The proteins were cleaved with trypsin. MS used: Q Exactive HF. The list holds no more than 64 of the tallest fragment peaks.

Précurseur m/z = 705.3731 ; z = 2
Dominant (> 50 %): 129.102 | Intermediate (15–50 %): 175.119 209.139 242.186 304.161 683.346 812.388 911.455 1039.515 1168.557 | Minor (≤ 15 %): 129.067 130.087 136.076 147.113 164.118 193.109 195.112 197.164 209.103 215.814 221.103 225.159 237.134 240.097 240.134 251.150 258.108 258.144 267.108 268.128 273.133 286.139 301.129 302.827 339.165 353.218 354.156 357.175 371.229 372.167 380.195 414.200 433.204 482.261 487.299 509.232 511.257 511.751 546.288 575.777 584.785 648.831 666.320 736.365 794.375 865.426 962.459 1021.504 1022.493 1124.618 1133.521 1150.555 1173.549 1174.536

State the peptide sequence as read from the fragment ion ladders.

The uncharged mass of the precursor at m/z 705.3731 (2+) is 1408.732 Da.

y ladder (C-terminus first), start = water + proton (19.018):
y1 175.119: +156.101 = R
y2 304.161: +129.042 = E
y3 433.204: +129.043 = E
y4 546.288: +113.084 = L/I
y5 683.346: +137.058 = H
y6 812.388: +129.042 = E
y7 911.455: +99.067 = V
y8 1039.515: +128.060 = Q
y9 1168.557: +129.042 = E
Beyond the last y ion, up to the whole peptide (MH+): 241.18 = perhaps K + L/I (order unknown)

The b ions, taken from the N-terminus, build up from a proton (1.007):
b2 242.186: +241.179 = perhaps K + L/I (order unknown)
b3 371.229: +129.043 = E

Putting the steps together: [241.179]EQVEHLEER. This is not a full sequence. Mass does not tell L from I, so L stands for either.

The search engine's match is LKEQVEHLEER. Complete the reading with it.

The gap of 241.179 is LK, calculated 241.179.
Whole peptide: calculated 1408.731 Da, measured 1408.732.

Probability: 99%
Fragment ions:
* 1168.557 = y9
* 683.346 = y5
* 812.388 = y6
* 304.161 = y2
* 911.455 = y7
* 175.119 = y1
* 1039.515 = y8
* 242.186 = b2
* 371.229 = b3
* 546.288 = y4
* 433.204 = y3
* 258.108 = int EQ
* 240.134 = int KE-H2O
* 1022.493 = y8-NH3
* 648.831 = y10++
* 353.218 = b3-H2O
* 240.097 = int EQ-H2O
* 1150.555 = y9-H2O
* 509.232 = int EHLE
* 225.159 = b2-NH3
* 794.375 = y6-H2O
* 357.175 = int EQV
* 339.165 = int EQV-H2O
* 1021.504 = y8-H2O
* 584.785 = y9++
* 511.751 = y8-NH3++
* 666.320 = y5-NH3
* 511.257 = y8-H2O++
* 380.195 = int EHL
* 482.261 = b4-NH3
* 251.150 = int HL
* 267.108 = int EH
* 258.144 = int KE
* 575.777 = y9-H2O++